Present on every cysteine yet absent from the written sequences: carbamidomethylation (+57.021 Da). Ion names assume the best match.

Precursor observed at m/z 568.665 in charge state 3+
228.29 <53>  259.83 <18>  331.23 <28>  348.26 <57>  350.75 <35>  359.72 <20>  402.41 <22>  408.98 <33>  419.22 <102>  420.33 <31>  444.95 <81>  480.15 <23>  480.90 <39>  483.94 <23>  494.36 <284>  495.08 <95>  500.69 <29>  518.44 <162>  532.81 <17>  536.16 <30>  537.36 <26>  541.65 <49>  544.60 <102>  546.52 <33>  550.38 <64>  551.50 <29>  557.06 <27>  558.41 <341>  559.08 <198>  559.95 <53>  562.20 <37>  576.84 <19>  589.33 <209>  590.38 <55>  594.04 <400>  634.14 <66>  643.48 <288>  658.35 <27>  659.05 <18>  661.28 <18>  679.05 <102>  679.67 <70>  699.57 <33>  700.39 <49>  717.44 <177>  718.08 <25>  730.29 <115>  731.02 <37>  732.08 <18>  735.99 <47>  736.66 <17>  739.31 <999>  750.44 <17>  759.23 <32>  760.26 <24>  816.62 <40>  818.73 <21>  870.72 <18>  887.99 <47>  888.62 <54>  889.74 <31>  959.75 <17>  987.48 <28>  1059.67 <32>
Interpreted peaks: [(348.26, "y3 +NSK"), (419.22, "y4 +A"), (518.44, "y5 +V"), (589.33, "y6 +A"), (717.44, "y7 +Q"), (816.62, "y8 +V"), (408.98, "y8²⁺"), (634.14, "y12²⁺"), (739.31, "y14²⁺ +PI"), (228.29, "b2 +VK"), (888.62, "b8"), (494.36, "b9²⁺ +V"), (558.41, "b10²⁺ +Q"), (594.04, "b11²⁺ +A"), (643.48, "b12²⁺ +V"), (679.05, "b13²⁺ +A"), (735.99, "b14²⁺ +N"), (331.23, "y3-NH3"), (700.39, "y7-NH3"), (730.29, "y14-H2O²⁺ or y14-NH3²⁺"), (590.38, "y6 13C"), (889.74, "b8 13C")]
Shortlist:
1. VKPIHELAVQAVANSK, very high, 99%
Modifications: none
Formula: C76H130N22O22
Calculated mass: 1702.9730 Da
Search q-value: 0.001
Peptide ends: one end was not made by the enzyme
Residues whose order the peaks leave open: V1-K2, P3-I4, H5-A8, S15-K16

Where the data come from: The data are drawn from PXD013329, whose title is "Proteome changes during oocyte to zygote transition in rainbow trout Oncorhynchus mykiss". The specimen is from Oncorhynchus mykiss. Experimental condition: material: egg; extract: 1% SDS lysate, in-gel trypsin digest. Peptides were produced with trypsin as the protease. Precursors were fragmented using CID; instrument: LTQ Orbitrap Elite. The fragment scans are low resolution (about ±0.5 m/z).